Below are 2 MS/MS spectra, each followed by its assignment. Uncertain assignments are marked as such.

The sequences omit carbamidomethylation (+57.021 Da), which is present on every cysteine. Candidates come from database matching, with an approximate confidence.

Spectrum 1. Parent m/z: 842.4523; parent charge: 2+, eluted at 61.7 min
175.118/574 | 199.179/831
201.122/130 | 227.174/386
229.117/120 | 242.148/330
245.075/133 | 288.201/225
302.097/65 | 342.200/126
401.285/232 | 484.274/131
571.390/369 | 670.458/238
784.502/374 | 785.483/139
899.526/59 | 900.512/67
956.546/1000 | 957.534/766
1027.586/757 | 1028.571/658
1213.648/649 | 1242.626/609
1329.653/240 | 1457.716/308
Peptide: LLDQ[Deamidated]GQ[Deamidated]AGDNVGLLIR (50%); else LLDQ[Deamidated]GQAGDN[Deamidated]VGLLIR (45%)
The fragments leave the site open.
Peak assignments (top candidate):
* 175.118 = y1
* 199.179 = a2
* 201.122 = int(LD-CO)
* 227.174 = b2
* 229.117 = int(LD)
* 245.075 = int(DQ[Deamidated])
* 288.201 = y2
* 302.097 = int(DQ[Deamidated]G)
* 342.200 = b3
* 401.285 = y3
* 571.390 = y5
* 670.458 = y6
* 784.502 = y7
* 899.526 = y8
* 956.546 = y9
* 1027.586 = y10
* 1213.648 = y12
* 1457.716 = y14

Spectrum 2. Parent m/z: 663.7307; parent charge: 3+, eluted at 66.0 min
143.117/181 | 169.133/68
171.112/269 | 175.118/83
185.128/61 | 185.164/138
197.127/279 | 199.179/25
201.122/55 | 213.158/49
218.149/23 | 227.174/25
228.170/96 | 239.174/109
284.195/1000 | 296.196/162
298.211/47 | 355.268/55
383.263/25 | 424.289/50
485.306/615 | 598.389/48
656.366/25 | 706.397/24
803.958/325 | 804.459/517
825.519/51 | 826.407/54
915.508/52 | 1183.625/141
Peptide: GLLVPVVKN[Deamidated]AGDLNIPGLAK (80%); else GLLVPVVKNAGDLN[Deamidated]IPGLAK (5%)
The fragments leave the site open.
Peak assignments (top candidate):
* 143.117 = a2
* 169.133 = int(VP-CO)
* 171.112 = b2
* 185.128 = int(LA)
* 185.164 = int(LV-CO)
* 197.127 = int(VP)
* 199.179 = int(LL-CO)
* 201.122 = y2-NH3
* 213.158 = int(LV)
* 218.149 = y2
* 227.174 = int(LL)
* 228.170 = int(VK)
* 284.195 = b3
* 296.196 = int(VPV)
* 355.268 = a4
* 383.263 = b4
* 424.289 = int(PVVK)
* 485.306 = y5
* 598.389 = y6
* 656.366 = y13++
* 803.958 = y16++
* 804.459 = y16++ isotope
* 825.519 = y8
* 1183.625 = y12

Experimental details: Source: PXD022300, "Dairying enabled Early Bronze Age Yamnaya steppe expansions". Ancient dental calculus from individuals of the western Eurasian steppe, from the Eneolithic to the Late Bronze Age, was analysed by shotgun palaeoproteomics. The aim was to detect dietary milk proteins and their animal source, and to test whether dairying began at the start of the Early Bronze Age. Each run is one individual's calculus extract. Calculus decalcified in EDTA; proteins digested with trypsin by filter-aided sample preparation or SP3; C18 StageTip cleanup; nanoLC-MS/MS on a C18 HSS T3 column, data-dependent HCD on a Q Exactive HF or a Q Exactive. Recorded for this sample: organism: Homo sapiens; material: dental calculus (ancient). Proteins were digested with trypsin. Acquisition was done on Q Exactive HF.